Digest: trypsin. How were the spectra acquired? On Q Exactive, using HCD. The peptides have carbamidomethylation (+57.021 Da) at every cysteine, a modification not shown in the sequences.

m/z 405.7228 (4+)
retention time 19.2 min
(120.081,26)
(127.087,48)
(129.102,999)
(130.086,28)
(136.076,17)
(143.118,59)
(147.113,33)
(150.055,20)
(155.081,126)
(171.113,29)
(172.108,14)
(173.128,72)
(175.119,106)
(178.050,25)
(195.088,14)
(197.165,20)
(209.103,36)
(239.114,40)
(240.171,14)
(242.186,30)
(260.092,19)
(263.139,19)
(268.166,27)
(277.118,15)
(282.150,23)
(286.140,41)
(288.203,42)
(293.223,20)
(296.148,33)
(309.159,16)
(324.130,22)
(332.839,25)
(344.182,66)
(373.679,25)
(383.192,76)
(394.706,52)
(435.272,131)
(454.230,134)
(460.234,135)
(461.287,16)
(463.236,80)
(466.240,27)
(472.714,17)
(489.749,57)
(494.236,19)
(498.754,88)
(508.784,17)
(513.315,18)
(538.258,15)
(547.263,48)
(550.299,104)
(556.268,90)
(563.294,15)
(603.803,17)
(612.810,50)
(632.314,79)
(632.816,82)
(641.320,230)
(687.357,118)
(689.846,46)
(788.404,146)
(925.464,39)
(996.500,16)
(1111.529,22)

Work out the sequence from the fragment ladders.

The neutral mass is 1618.862 Da for the 4+ precursor at m/z 405.7228.

y ladder, read from the C-terminal end, beginning with water plus a proton (19.018):
y1 175.119: +156.101 = R
y2 288.203: +113.084 = L/I
y3 435.272: +147.069 = F
y4 550.299: +115.027 = D
y5 687.357: +137.058 = H
y6 788.404: +101.047 = T
y7 925.464: +137.060 = H
y8 996.500: +71.036 = A
y9 1111.529: +115.029 = D
From: last y ion; to: whole peptide (MH+); difference: 508.34 = an unread stretch

Putting the steps together: <gap 508.34>DAHTHDFLR. This is not a full sequence. Any L could be I.

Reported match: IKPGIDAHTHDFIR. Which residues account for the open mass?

- IKPGI: calculated 508.337, observed 508.34
Peptide mass: 1618.858 Da (calculated).

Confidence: confident
Labelled peaks:
641.32,y11++
788.40,y6
460.23,y12+++
454.23,y7-H2O++
435.27,y3
155.08,internal PG
687.36,y5
175.12,y1
550.30,y4
556.27,y9++
498.75,y8++
632.82,y11-H2O++ M+1
463.24,y7++
632.31,y11-H2O++
383.19,internal PGID
344.18,y5++
143.12,internal GI-CO
489.75,y8-H2O++
394.71,y6++
612.81,y10++
127.09,internal PG-CO
547.26,y9-H2O++
689.85,y12++
288.20,y2
286.14,internal GID
239.11,internal HT
925.46,y7
209.10,internal AH
242.19,b2
171.11,internal GI
268.17,internal PGI
120.08,immonium F
332.84,y8+++
1111.53,y9
324.13,internal DAH
603.80,y10-H2O++
996.50,y8
309.16,y7+++